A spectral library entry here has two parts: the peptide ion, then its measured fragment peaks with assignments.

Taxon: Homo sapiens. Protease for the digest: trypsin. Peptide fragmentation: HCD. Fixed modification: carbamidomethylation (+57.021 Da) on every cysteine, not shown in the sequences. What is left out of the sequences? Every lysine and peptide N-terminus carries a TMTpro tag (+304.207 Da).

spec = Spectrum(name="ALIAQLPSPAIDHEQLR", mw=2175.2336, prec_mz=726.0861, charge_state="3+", data=[(110.071,33,"H immonium"),(120.081,22),(136.075,41),(141.102,9),(157.097,12),(169.097,14),(175.119,19,"y1+"),(185.092,15),(200.103,15),(230.171,18),(233.095,9),(233.180,11),(243.133,13),(261.090,10),(271.129,59),(305.215,22,"cleaved tag"),(321.699,11),(337.233,12),(363.218,11),(372.224,19),(376.252,30,"b1+"),(388.288,11),(434.192,36),(440.272,10),(451.321,98),(489.336,82,"b2+"),(505.229,13),(538.352,64),(539.785,31,"y9++"),(563.300,10),(575.858,25),(580.365,22),(583.301,9,"y10++"),(588.827,15),(602.420,100,"b3+"),(610.369,15),(619.374,29),(651.437,28),(654.911,12),(668.409,9),(668.908,78),(673.457,70,"b4+"),(682.362,69,"y5+"),(690.483,14),(718.442,46),(753.961,26),(773.524,13,"a5+"),(780.482,13),(782.472,10),(784.452,33),(797.388,25,"y6+"),(801.515,79,"b5+"),(810.980,11),(839.495,48),(861.467,12),(875.012,55),(910.470,15,"y7+"),(914.600,14,"b6+"),(947.514,17),(981.509,13,"y8+"),(1078.560,35,"y9+"),(1165.595,16,"y10+"),(1245.632,9,"y11-NH3+"),(1262.646,78,"y11+")])
Conf.: 0.99

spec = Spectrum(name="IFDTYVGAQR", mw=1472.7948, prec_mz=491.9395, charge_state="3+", data=[(110.071,3),(112.087,1,"R-NH3 immonium"),(113.071,2),(116.071,1),(119.049,5),(120.081,9,"F immonium"),(136.075,100,"Y immonium"),(141.066,2),(157.097,1,"int. VG"),(158.092,2,"y1-NH3+"),(159.076,1),(175.119,8,"y1+"),(187.071,2),(195.656,1),(199.071,2),(202.086,2),(219.112,1),(230.171,1),(235.143,2),(237.123,3),(249.098,2),(252.098,1),(263.102,1,"int. FD"),(268.140,1),(269.124,1),(286.151,2,"y2-NH3+"),(303.175,1,"y2+"),(305.215,4,"cleaved tag"),(349.712,1),(358.718,2),(363.185,1),(374.214,2,"y3+"),(390.304,6,"a1+"),(414.208,2,"y4-NH3+"),(418.299,23,"b1+"),(420.242,1),(421.194,2),(431.235,27,"y4+"),(449.753,1),(475.321,6),(530.303,16,"y5+"),(565.367,5,"b2+"),(576.369,2),(604.363,9),(626.346,2),(654.342,7),(661.385,11),(680.393,17,"b3+"),(693.366,4,"y6+"),(716.427,1),(718.402,3),(734.437,5),(737.421,2),(744.422,11),(753.446,2,"a4+"),(762.432,11),(763.433,12,"b4-H2O+"),(767.427,1),(781.441,9,"b4+"),(794.412,1,"y7+"),(916.511,2,"a5+"),(944.505,2,"b5+")])
Conf.: 0.99

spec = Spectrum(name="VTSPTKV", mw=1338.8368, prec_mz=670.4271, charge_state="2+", data=[(120.081,4),(230.172,35),(232.179,6),(233.181,11),(305.216,38,"cleaved tag"),(376.290,39,"a1+"),(388.289,10),(404.285,79,"b1+"),(451.322,5),(452.284,4),(461.305,5),(505.332,38,"b2+"),(550.390,23,"y2+"),(562.358,4),(564.366,10,"a3+"),(574.354,16,"b3-H2O+"),(583.322,5),(587.348,5),(588.352,6),(590.362,4),(591.359,7),(592.364,58,"b3+"),(611.888,14,"b6++"),(620.893,12),(631.412,5,"int. PTK"),(649.424,5),(651.438,7,"y3+"),(661.426,6,"parent-H2O++"),(673.371,4),(730.480,4,"y4-H2O+"),(748.490,100,"y4+"),(762.468,4,"a5+"),(776.426,8),(779.445,5),(790.465,14,"b5+"),(807.488,8),(819.490,7),(835.522,39,"y5+"),(837.506,4),(918.560,7,"y6-H2O+"),(936.569,64,"y6+"),(1035.638,17),(1061.632,7),(1062.630,9),(1065.639,6),(1066.646,8),(1068.653,6),(1079.644,4),(1080.638,5),(1083.650,4),(1084.653,5),(1085.658,5),(1107.672,6),(1110.677,14),(1160.693,5),(1161.703,6),(1162.690,4),(1164.699,7),(1177.719,26),(1178.713,66),(1179.708,68),(1182.719,59),(1183.722,63),(1184.726,65)])
Conf.: 0.98